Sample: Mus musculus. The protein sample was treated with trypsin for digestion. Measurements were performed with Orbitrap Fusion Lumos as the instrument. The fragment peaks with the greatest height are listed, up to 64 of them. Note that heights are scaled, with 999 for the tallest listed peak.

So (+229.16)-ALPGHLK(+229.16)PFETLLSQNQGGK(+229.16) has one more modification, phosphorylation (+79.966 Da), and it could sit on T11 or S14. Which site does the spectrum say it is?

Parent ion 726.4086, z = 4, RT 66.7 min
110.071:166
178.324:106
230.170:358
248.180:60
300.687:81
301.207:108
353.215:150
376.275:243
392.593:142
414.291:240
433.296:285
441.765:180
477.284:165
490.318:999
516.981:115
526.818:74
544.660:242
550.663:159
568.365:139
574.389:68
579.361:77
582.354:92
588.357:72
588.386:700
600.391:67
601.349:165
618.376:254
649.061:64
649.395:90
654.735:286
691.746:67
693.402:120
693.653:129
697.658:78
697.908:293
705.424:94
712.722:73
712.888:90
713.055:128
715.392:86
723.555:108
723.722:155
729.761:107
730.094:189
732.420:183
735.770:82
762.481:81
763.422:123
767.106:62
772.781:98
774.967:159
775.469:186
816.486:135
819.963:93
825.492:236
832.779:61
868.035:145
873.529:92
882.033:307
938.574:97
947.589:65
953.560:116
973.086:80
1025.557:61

The ion evidence from b11+++ at 550.663, b11++ at 825.492 and b12++ at 882.033 matches a modified S14 and not a modification on T11. Localized to S14: (+229.16)-ALPGHLK(+229.16)PFETLLS(+79.97)QNQGGK(+229.16).

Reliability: high, 98%
Fragment matches: 110.071 imm H; 230.170 tag ion; 301.207 b1; 353.215 b5++; 376.275 y1; 392.593 b7+++; 414.291 b2; 433.296 y2; 490.318 y3; 516.981 b10+++; 550.663 b11+++; 568.365 b4; 588.357 b12+++; 588.386 b7++; 601.349 y4-NH3; 618.376 y4; 705.424 b5; 715.392 y5-NH3; 732.420 y5; 762.481 PGHLK(+229.16) internal; 774.967 b10++; 775.469 b10++ isotope; 816.486 b11-H2O++; 825.492 b11++; 882.033 b12++; 938.574 b13++; 973.086 b14-H3PO4++